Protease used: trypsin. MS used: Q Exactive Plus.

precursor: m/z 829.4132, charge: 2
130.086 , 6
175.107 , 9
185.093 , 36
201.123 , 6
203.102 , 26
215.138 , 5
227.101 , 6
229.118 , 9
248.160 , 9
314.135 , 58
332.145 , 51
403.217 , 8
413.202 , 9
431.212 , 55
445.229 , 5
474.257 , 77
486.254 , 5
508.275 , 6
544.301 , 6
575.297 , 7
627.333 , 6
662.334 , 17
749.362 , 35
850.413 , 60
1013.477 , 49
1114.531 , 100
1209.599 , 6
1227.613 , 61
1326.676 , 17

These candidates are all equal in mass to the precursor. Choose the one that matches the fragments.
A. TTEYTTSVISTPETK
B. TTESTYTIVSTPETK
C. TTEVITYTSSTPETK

Answer C: TTEVITYTSSTPETK.

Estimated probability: 0.99
Fragment assignments: 248.160 is y(2), 474.257 is y(4), 575.297 is y(5), 662.334 is y(6), 749.362 is y(7), 850.413 is y(8), 1013.477 is y(9), 1114.531 is y(10), 1227.613 is y(11), 1326.676 is y(12), 203.102 is b(2), 332.145 is b(3), 431.212 is b(4), 544.301 is b(5), 130.086 is y(1)-NH3, 1209.599 is y(11)-H2O, 185.093 is b(2)-H2O, 314.135 is b(3)-H2O, 413.202 is b(4)-H2O, 627.333 is b(6)-H2O, 175.107 is a(2), 403.217 is a(4), 201.123 is int(EV-CO), 215.138 is int(IT), 227.101 is int(PE), 229.118 is int(EV)